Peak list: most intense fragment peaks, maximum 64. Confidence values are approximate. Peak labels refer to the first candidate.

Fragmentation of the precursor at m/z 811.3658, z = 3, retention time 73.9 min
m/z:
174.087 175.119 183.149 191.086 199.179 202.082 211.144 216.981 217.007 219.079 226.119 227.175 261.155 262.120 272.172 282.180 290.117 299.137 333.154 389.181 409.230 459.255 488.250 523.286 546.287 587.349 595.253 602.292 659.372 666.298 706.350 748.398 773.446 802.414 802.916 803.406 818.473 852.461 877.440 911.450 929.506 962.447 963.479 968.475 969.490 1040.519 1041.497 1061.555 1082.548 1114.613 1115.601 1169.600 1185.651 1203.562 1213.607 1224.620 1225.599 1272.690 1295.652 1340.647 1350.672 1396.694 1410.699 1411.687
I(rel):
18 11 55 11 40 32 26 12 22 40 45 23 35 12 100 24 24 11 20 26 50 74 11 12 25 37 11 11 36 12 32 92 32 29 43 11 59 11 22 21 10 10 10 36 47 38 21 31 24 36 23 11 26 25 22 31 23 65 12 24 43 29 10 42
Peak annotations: 261.16 y2 +NK, 523.29 y4 +YV, 748.40 y6 +PQ, 877.44 y7 +E, 1203.56 y9 +YY, 602.29 y9(2+), 219.08 b2 +M(+15.99)A, 290.12 b3 +A, 595.25 b6 +AYA, 666.30 b7 +A, 226.12 b3-64, 191.09 a2, 262.12 a3
Match: M(+15.99)AAAYAAFSNGGTYYEPQYVNK
How sure: very likely
PTMs: oxidation on M1; Calculated monoisotopic mass: 2431.0791 Da; Precursor neutral mass: 2431.076 Da; Order not fixed by the main ion series: M1-A2, A4-A6, F8-T13, P17-Q18, Y19-V20, N21-K22

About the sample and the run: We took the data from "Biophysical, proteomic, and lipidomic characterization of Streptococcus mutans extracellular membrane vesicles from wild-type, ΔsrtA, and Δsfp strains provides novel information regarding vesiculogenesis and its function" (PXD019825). Biological source: Streptococcus mutans serotype C. Experimental condition: material: cytoplasmic membrane; medium: Terleckyj defined medium; genotype: sfp deletion. The protease here was trypsin. MS/MS acquired on Q Exactive HF.